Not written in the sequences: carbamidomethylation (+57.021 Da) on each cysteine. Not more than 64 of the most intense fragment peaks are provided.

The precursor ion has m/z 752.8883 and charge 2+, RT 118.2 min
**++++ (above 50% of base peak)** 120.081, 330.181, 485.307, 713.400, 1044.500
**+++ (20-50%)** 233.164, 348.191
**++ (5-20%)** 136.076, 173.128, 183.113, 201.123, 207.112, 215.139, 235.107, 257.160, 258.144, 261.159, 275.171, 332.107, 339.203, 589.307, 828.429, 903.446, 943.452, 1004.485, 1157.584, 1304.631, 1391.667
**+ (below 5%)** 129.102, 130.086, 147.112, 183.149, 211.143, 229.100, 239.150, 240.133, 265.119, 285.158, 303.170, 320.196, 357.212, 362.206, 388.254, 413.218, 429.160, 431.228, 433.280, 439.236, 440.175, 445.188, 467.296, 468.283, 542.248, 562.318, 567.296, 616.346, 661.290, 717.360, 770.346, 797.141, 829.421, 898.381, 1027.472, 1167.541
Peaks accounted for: y1 (147.112), y2 (275.171), y3 (388.254), y4 (485.307), y5 (616.346), y6 (713.400), y7 (828.429), y8 (943.452), y9 (1044.500), y10 (1157.584), b2 (201.123), b3 (348.191), b5 (562.318), y1-H2O (129.102), y1-NH3 (130.086), y2-H2O (257.160), y2-NH3 (258.144), y4-H2O (467.296), y4-NH3 (468.283), y9-NH3 (1027.472), b2-H2O (183.113), b3-H2O (330.181), a2 (173.128), a3 (320.196), internal PL-CO (183.149), internal SF-CO (207.112), internal PL (211.143), internal IT (215.139), internal PM (229.100), internal FI-CO (233.164), internal SF (235.107), internal FI (261.159), internal TDD (332.107), internal PLQ (339.203), internal FIT (362.206), internal TDDP (429.160), internal PMPL (439.236), internal ITDD (445.188), internal PMPLQ (567.296), immonium F (120.081)
Potential peptides:
1) ISFITDDPMPLQK: 0.99
Chemical formula: C68H109N15O21S; Monoisotopic mass: 1503.7643 Da; Share of listed intensity explained: 88%; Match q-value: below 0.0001; Protein: Myotubularin-related protein 10 (Mtmr10, Q7TPM9); Protein's organism: Mus musculus; Precursor neutral mass: 1503.762 Da; Order not shown by the fragments: I1-S2

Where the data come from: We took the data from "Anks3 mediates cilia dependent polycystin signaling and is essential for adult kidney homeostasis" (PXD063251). The biological material was derived from Mus musculus. Experimental condition: strain: Pkd1 flox/flox; Pax8rtTA; TetOCre; material: primary kidney cell culture; extract: anti-Anks3 immunoprecipitate, 75 kDa gel band. The protease here was trypsin. Acquisition was done on Q Exactive Plus.